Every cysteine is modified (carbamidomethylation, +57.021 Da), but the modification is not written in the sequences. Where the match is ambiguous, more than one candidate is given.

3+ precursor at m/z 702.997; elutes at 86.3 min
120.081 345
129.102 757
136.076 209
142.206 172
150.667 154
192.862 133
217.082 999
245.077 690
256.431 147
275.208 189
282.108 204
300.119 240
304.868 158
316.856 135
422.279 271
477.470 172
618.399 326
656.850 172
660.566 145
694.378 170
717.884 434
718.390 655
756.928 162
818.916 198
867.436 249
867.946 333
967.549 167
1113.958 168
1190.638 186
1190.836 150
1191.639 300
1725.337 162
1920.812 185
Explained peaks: 275.208 (y2) | 422.279 (y3) | 618.399 (y5) | 1190.638 (y10) | 717.884 (y12++) | 818.916 (y14++) | 867.436 (y15++) | 245.077 (b2) | 129.102 (y1-H2O) | 217.082 (a2) | 282.108 (internal PSD-H2O) | 300.119 (internal PSD) | 120.081 (immonium F) | 718.390 (y12++ isotope) | 867.946 (y15++ isotope)
Sequences that fit:
* DEEPSDPFNESLEPVFKK, high
Mods: none; Formula: C94H139N21O34; Share of listed intensity explained: 66%; Backbone bonds with an ion: 8 of 17; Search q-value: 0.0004; Source protein: Kinesin-like protein KIF20B isoform X1 (LOC113499871, A0A7E5W7P1); Protein positions: 636-653; Organism: Trichoplusia ni; Neutral mass: 2105.969 Da

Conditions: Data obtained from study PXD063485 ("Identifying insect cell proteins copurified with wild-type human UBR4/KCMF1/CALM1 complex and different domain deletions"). Organism: Trichoplusia ni. Recorded for this sample: strain: High Five cells; material: purified recombinant human UBR4/KCMF1/CALM1 complex with copurified insect proteins; extract: HisTrap affinity and size-exclusion purification. Proteolysis: Asp-N. Instrument: Orbitrap Exploris 480; fragmentation: HCD.